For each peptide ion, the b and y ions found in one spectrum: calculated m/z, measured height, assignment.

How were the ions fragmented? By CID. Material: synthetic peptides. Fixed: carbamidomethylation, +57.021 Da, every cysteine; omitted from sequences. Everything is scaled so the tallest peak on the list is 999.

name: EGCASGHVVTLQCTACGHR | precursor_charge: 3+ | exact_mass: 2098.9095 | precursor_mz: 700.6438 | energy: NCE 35
300.637	30 = y5^2
312.178	61 = y2
347.102	121 = b3
351.161	121 = y6^2
369.199	272 = y3
399.664	61 = b8^2
418.139	61 = b4
431.176	121 = y7^2
495.206	151 = y8^2
499.722	182 = b10^2
505.171	91 = b5
529.230	363 = y4
551.748	151 = y9^2
556.264	151 = b11^2
562.193	121 = b6
600.267	545 = y5
602.271	515 = y10^2
620.293	91 = b12^2
651.806	242 = y11^2
701.315	61 = y6
769.869	272 = y13^2
786.351	91 = b15^2
798.320	818 = b8
841.896	999 = y15^2
861.345	848 = y7
866.366	30 = b16^2
877.415	696 = y16^2
894.877	30 = b17^2
897.388	182 = b9
957.430	182 = y17^2
963.406	182 = b18^2
985.941	61 = y18^2
989.404	212 = y8
998.436	91 = b10
1102.488	61 = y9
1111.520	151 = b11
1203.536	61 = y10
1239.579	61 = b12
1302.604	61 = y11
//

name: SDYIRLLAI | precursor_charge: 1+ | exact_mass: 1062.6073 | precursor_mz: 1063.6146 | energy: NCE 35
366.130	20 = b3
479.214	10 = b4
585.408	10 = y5
635.315	70 = b5
698.492	20 = y6
748.399	110 = b6
861.556	999 = y7
932.520	90 = b8
//

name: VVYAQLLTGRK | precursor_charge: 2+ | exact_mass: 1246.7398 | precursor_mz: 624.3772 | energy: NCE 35
199.144	60 = b2
344.229	20 = y6^2
360.235	120 = y3
362.207	110 = b3
408.259	40 = y7^2
433.245	60 = b4
443.777	130 = y8^2
461.283	300 = y4
525.309	999 = y9^2
551.324	10 = b10^2
561.303	50 = b5
574.367	519 = y5
674.387	100 = b6
687.451	310 = y6
787.471	40 = b7
815.510	270 = y7
886.547	240 = y8
888.519	20 = b8
1049.610	260 = y9
1101.641	80 = b10
//

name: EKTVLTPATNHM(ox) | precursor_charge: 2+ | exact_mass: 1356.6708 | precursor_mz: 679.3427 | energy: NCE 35
258.145	130 = b2
303.112	50 = y2
336.700	10 = b6^2
343.650	20 = y6^2
359.193	100 = b3
394.174	20 = y7^2
417.155	40 = y3
450.716	60 = y8^2
458.261	90 = b4
471.269	10 = b9^2
500.250	20 = y9^2
518.203	120 = y4
528.290	20 = b10^2
550.774	40 = y10^2
571.345	260 = b5
589.240	70 = y5
596.820	220 = b11^2
614.821	170 = y11^2
672.393	90 = b6
686.293	609 = y6
769.445	80 = b7
787.340	999 = y7
840.483	20 = b8
900.424	599 = y8
941.530	20 = b9
999.493	260 = y9
1055.573	40 = b10
1100.541	390 = y10
1192.632	100 = b11
//